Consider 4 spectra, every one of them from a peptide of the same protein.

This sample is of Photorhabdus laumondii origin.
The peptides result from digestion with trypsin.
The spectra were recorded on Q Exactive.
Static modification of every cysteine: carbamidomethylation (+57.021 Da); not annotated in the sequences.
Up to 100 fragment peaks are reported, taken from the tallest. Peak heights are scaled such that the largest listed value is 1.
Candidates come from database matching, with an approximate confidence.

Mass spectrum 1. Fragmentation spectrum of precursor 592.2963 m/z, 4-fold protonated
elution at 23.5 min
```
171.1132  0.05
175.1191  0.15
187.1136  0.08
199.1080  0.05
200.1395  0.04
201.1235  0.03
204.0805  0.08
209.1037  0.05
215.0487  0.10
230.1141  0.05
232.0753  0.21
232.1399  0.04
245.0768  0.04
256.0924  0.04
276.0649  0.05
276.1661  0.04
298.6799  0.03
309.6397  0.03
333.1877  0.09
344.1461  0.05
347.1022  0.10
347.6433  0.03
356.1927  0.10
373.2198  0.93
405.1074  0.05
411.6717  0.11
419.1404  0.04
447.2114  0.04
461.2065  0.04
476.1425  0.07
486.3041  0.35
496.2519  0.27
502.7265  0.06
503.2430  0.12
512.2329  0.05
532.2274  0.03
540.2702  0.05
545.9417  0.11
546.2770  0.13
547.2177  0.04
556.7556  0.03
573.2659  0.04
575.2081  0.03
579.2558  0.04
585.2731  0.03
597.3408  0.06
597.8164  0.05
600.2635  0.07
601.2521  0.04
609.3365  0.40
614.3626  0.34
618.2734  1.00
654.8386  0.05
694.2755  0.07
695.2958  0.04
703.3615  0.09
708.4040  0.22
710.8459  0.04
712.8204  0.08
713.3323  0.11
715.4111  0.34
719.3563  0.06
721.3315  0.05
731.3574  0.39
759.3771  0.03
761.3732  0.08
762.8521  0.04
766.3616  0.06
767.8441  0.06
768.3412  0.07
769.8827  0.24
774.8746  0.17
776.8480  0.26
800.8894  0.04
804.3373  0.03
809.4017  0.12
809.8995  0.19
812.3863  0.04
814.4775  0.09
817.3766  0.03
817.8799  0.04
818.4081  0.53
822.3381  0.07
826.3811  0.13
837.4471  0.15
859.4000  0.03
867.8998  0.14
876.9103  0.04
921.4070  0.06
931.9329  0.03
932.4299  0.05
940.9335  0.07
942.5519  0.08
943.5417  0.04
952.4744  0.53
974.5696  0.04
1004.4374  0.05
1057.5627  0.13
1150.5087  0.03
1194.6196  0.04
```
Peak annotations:
618.2734 b6
373.2198 y3
818.4081 y14(2+)
731.3574 b7
486.3041 y4
614.3626 y5
715.4111 y6
776.8480 b14(2+)
769.8827 y13(2+)
809.8995 y14-NH3(2+)
175.1191 y1
867.8998 b16-H2O(2+)
826.3811 b15(2+)
1057.5627 y9
546.2770 y14(3+) iso1
809.4017 y14-H2O(2+)
503.2430 b5
545.9417 y14(3+)
713.3323 b13(2+) iso1
356.1927 b4-H2O
814.4775 y7
703.3615 a7
712.8204 b13(2+)
187.1136 y3(2+)
761.3732 y13-NH3(2+)
600.2635 b6-H2O
768.3412 b14-NH3(2+)
694.2755 int. PTENHD
940.9335 b17(2+)
719.3563 y12(2+)
767.8441 b14-H2O(2+)
597.3408 y5-NH3
230.1141 int. TQ
597.8164 y10(2+)
654.8386 y11(2+)
171.1132 int. PT-CO
199.1080 int. PT
932.4299 b17-H2O(2+) iso1
817.8799 b15-H2O(2+) iso1
710.8459 y12-NH3(2+)
276.1661 y2
876.9103 b16(2+)
601.2521 b6-NH3
419.1404 int. SSED
245.0768 int. ED
579.2558 int. PTENH
1194.6196 y10
200.1395 b2
298.6799 y5-H2O(2+)
931.9329 b17-H2O(2+)
817.3766 b15-H2O(2+)
201.1235 int. VT
309.6397 b6(2+)
Best candidate: KASSEDLPTENHDQVTQLPTR
ID confidence: 0.99
Apparently also in the isolation window: ACDEVLYTGR (2+), giving b2 232.0753, y2 232.1399, y3 333.1877, b3 347.1022, b4 476.1425, y4 496.2519, b5 575.2081, y5 609.3365, y6 708.4040, y7 837.4471, y8 952.4744

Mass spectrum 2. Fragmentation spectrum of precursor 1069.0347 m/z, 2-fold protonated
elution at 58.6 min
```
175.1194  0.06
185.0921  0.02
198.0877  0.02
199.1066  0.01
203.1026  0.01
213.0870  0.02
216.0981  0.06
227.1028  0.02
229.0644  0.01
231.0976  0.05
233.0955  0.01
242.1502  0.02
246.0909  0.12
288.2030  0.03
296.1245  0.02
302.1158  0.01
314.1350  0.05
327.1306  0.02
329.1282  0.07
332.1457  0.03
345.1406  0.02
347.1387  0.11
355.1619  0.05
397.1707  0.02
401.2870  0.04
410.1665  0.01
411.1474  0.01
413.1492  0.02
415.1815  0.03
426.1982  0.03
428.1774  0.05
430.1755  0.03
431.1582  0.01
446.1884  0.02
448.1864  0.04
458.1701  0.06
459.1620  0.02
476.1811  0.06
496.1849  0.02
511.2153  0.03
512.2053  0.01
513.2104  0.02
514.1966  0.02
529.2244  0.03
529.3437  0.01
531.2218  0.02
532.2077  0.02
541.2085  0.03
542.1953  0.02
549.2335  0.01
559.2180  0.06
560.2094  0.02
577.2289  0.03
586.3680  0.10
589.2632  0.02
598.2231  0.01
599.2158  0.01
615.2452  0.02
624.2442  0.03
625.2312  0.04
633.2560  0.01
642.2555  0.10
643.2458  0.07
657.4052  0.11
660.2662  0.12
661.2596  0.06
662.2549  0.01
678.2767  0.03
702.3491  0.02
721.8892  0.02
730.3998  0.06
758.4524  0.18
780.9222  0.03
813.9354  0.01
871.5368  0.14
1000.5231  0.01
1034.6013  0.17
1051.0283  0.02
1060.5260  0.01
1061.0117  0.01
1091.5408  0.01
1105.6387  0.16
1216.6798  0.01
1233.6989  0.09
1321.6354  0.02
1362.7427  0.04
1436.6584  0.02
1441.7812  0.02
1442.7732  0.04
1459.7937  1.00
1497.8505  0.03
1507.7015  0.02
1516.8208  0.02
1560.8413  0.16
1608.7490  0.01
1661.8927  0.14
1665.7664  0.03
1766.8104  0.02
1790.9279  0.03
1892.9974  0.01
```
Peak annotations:
1459.7937 y13
758.4524 y7
1034.6013 y9
1560.8413 y14
1105.6387 y10
1661.8927 y15
871.5368 y8
246.0909 b2
660.2662 b6-H2O
347.1387 b3
657.4052 y6
586.3680 y5
1233.6989 y11
329.1282 b3-H2O
458.1701 b4-H2O
476.1811 b4
559.2180 b5-H2O
730.3998 y13(2+)
216.0981 int. NT
661.2596 b6-H2O iso1
175.1194 y1
314.1350 int. TET-H2O
355.1619 int. PEQ
231.0976 int. TE
1362.7427 y12
1442.7732 y13-NH3
401.2870 y3
448.1864 a4
332.1457 int. TET
577.2289 b5
678.2767 b6
426.1982 int. PEQA
288.2030 y2
780.9222 y14(2+)
1790.9279 y16
185.0921 int. TT-H2O
589.2632 int. PEQAY
198.0877 int. NT-H2O
345.1406 int. NTE
213.0870 int. TE-H2O
227.1028 int. PE
327.1306 int. NTE-H2O
1441.7812 y13-H2O
446.1884 int. NTET
702.3491 int. PEQAYL
721.8892 y13-NH3(2+)
203.1026 int. TT
1216.6798 y11-NH3
529.3437 y4
229.0644 b2-NH3
1060.5260 p-NH3(2+)
1061.0117 p-NH3(2+) iso1
662.2549 b6-H2O iso2
549.2335 a5
199.1066 int. TP
Best candidate: MNTETTPEQAYLTAGQLLR
ID confidence: 0.99
Apparently also in the isolation window: LAGMTGTADTEAFEFSSIYK (2+), giving b3 242.1502, y9 1091.5408, y11 1321.6354, y12 1436.6584, y13 1507.7015, y14 1608.7490, y15 1665.7664, y16 1766.8104

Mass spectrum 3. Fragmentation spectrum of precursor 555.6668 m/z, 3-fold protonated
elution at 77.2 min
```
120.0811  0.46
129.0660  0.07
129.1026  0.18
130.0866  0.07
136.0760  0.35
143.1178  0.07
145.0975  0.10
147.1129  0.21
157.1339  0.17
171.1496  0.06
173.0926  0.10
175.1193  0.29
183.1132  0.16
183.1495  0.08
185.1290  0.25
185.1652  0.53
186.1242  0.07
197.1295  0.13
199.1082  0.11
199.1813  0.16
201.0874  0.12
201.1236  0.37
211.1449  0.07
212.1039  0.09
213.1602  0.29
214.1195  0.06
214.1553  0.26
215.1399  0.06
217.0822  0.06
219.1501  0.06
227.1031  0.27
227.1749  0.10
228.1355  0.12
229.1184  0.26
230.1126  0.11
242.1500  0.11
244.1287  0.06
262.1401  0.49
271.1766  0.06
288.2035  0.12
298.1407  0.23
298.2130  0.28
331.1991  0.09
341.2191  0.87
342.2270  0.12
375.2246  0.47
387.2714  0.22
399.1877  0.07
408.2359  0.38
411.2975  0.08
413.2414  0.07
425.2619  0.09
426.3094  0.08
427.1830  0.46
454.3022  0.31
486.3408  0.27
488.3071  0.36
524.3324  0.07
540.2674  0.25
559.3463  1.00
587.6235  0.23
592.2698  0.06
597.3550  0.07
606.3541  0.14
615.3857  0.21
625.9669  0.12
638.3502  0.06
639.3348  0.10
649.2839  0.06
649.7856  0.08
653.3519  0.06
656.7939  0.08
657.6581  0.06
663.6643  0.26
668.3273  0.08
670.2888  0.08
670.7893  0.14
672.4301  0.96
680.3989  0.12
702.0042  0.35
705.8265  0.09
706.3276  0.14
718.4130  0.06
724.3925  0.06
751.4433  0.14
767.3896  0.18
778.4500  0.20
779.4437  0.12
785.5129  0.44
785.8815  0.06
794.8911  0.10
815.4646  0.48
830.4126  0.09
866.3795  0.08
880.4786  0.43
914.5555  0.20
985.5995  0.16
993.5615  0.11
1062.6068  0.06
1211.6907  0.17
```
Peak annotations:
559.3463 y5
672.4301 y6
341.2191 b3
185.1652 a2
262.1401 y2
375.2246 y3
427.1830 int. PEAE
785.5129 y7
880.4786 b8
201.1236 int. LD-CO
488.3071 y4
454.3022 b4
213.1602 b2
298.2130 int. ILA
227.1031 int. PE
214.1553 int. QI-CO
229.1184 int. LD
540.2674 int. PEAEI
185.1290 int. LA
298.1407 int. PEA
147.1129 y1
914.5555 y8
129.1026 y1-H2O
157.1339 int. LA-CO
1211.6907 y11
985.5995 y9
199.1813 int. IL-CO
606.3541 y11(2+)
751.4433 b7
228.1355 int. VQ
680.3989 b6
342.2270 b3 iso1
201.0874 int. EA
993.5615 b9
199.1082 int. PE-CO
242.1500 int. QI
227.1749 int. IL
173.0926 int. EA-CO
183.1495 int. IP-CO
426.3094 a4
411.2975 int. ILAI
130.0866 y1-NH3
413.2414 int. AILD
211.1449 int. IP
653.3519 int. PEAEIL
244.1287 y2-H2O
718.4130 y13-NH3(2+)
Best candidate: LVQIPEAEILAILDK
ID confidence: 0.99

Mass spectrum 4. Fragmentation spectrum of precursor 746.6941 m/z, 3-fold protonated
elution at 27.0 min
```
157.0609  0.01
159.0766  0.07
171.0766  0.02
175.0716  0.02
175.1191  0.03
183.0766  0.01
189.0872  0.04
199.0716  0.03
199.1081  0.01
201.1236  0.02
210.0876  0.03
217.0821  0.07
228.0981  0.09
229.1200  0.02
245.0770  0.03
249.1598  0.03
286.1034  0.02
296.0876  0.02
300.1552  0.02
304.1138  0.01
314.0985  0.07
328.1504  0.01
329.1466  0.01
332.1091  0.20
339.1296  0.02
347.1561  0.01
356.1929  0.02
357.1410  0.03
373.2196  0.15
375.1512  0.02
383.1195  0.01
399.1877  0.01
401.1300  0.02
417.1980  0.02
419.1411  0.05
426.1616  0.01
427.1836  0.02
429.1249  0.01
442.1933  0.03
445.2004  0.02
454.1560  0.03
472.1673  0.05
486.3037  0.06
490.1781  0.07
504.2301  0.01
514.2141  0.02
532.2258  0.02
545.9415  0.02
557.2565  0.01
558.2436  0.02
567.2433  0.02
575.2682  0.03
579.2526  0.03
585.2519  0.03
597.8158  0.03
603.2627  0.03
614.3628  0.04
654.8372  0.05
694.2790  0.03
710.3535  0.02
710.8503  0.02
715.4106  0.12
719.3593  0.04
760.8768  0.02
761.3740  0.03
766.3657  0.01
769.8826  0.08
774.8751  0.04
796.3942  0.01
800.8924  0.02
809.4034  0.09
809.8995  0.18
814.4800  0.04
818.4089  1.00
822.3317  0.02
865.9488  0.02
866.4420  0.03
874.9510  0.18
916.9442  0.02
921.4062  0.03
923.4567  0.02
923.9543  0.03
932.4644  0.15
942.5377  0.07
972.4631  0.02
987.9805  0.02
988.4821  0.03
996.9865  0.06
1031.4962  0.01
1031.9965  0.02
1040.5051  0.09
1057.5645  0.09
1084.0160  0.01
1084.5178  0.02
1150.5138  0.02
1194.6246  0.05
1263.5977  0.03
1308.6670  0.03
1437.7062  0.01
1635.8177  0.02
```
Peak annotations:
818.4089 y14(2+)
332.1091 int. SED
874.9510 y15(2+)
809.8995 y14-NH3(2+)
373.2196 y3
932.4644 y16(2+)
715.4106 y6
228.0981 b3-H2O
809.4034 y14-H2O(2+)
1040.5051 y18(2+)
1057.5645 y9
769.8826 y13(2+)
217.0821 int. SE
159.0766 b2
942.5377 y8
490.1781 b5
314.0985 int. SED-H2O
486.3037 y4
996.9865 y17(2+)
419.1411 int. SSED
1194.6246 y10
654.8372 y11(2+)
472.1673 b5-H2O
814.4800 y7
719.3593 y12(2+)
189.0872 int. SE-CO
614.3628 y5
1308.6670 y11
694.2790 int. PTENHD
357.1410 b4-H2O
988.4821 y17-H2O(2+) iso1
866.4420 y15-NH3(2+)
923.9543 y16-NH3(2+)
199.0716 int. SE-H2O
597.8158 y10(2+)
585.2519 b6-H2O
245.0770 int. ED
575.2682 a6
579.2526 int. PTENH
603.2627 b6
175.1191 y1
442.1933 int. PTEN
761.3740 y13-NH3(2+)
987.9805 y17-H2O(2+)
286.1034 int. SSE-H2O
1031.9965 y18-NH3(2+)
201.1236 int. VT
710.8503 y12-NH3(2+)
356.1929 y3-NH3
760.8768 y13-H2O(2+)
1084.5178 y19(2+) iso1
175.0716 int. SS
1635.8177 y14
710.3535 y12-H2O(2+)
865.9488 y15-H2O(2+)
923.4567 y16-H2O(2+)
445.2004 int. SEDL
375.1512 b4
229.1200 int. DL
328.1504 int. PTE
199.1081 int. PT
157.0609 int. SS-H2O
1437.7062 y12
304.1138 int. SSE
347.1561 a4
1084.0160 y19(2+)
1031.4962 y18-H2O(2+)
Best candidate: ASSEDLPTENHDQVTQLPTR
ID confidence: 0.99

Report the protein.
Cytoskeleton protein RodZ (rodZ, A0A6L9JID9).

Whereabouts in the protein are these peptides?
MNTETTPEQAYLTAGQLLR (1-19), LVQIPEAEILAILDK (70-84), KASSEDLPTENHDQVTQLPTR (157-177), ASSEDLPTENHDQVTQLPTR (158-177).

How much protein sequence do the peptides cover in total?
Coverage = 55/346 residues = 16%.